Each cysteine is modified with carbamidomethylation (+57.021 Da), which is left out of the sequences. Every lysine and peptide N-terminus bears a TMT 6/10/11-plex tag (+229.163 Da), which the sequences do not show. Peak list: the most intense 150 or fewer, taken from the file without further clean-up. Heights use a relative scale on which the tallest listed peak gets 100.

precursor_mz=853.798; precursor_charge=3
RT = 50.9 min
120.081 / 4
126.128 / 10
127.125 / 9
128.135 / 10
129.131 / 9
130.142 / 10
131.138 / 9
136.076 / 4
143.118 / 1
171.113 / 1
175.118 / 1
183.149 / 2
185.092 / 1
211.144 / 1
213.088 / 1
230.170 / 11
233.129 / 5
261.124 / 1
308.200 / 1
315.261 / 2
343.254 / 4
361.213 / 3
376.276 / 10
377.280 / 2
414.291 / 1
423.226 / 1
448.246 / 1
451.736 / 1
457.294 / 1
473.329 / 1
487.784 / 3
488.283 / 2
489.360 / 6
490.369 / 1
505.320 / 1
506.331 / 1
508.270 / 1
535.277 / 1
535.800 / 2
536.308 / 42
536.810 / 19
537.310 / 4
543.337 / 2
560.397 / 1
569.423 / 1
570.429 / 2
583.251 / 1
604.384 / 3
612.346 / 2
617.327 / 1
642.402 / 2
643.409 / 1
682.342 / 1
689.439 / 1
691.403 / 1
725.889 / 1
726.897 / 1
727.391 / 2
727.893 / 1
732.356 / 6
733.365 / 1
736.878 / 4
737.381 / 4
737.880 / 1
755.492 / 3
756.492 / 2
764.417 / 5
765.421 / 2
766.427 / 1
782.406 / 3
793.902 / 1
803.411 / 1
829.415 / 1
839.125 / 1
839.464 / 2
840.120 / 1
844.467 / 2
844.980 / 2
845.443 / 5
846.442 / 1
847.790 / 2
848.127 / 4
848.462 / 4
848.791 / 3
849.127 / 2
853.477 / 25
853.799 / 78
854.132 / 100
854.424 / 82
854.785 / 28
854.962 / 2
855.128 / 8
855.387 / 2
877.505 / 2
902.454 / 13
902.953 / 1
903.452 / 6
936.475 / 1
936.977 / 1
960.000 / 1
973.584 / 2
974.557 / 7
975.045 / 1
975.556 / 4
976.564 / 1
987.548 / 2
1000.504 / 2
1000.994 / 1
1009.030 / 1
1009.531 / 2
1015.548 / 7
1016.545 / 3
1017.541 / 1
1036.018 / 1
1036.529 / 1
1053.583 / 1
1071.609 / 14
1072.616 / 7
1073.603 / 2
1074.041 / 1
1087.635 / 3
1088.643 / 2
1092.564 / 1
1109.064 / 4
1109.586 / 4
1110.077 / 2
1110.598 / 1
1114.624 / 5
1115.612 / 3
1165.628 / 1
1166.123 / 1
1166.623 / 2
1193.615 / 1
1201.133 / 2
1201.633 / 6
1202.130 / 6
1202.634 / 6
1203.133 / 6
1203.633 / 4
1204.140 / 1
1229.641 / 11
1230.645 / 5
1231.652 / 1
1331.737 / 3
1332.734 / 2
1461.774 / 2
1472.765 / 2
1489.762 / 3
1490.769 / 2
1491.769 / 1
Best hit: IAEVLFANPPSSTYEEALK with a sodium ion in place of a proton (+21.982 Da) (unlocalised)
Estimated probability: 0.90
From protein: Regulator of microtubule dynamics protein 1 (Rmdn1, Q4G069) | Protein's organism: Rattus norvegicus | Precursor neutral mass: 2558.372 Da
Ion assignments:
376.276	y1+
489.360	y2+
560.397	y3+
689.439	y4+
736.878	y11++
793.902	y12++
829.415	y13++
1009.030	y16++
1109.064	y18++
343.254	b1+
414.291	b2+
543.337	b3+
642.402	b4+
755.492	b5+
973.584	b7+
1087.635	b8+
1000.504	y16-NH3++
315.261	a1+
847.790	precursor-H2O+++
853.799	precursor+++
120.081	Imm-F
136.076	Imm-Y
230.170	cleaved tag
126.128	tag reporter
127.125	tag reporter
128.135	tag reporter
129.131	tag reporter
130.142	tag reporter
131.138	tag reporter
377.280	y1+ isotope
643.409	b4+ isotope
737.381	y11++ isotope
737.880	y11++ 2nd isotope
756.492	b5+ isotope
848.127	precursor-H2O+++ isotope
848.462	precursor-H2O+++ 2nd isotope
848.791	precursor-H2O+++ 3rd isotope
854.132	precursor+++ isotope
1009.531	y16++ isotope
1088.643	b8+ isotope

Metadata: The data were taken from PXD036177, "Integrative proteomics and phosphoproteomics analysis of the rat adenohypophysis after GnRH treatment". The sample was prepared from Rattus norvegicus. Conditions of this sample: material: adenohypophysis; multiplexed conditions: negative control and GnRH (gonadorelin) treated. The protease used was trypsin. Fragment spectra were generated by HCD and measured on Q Exactive HF.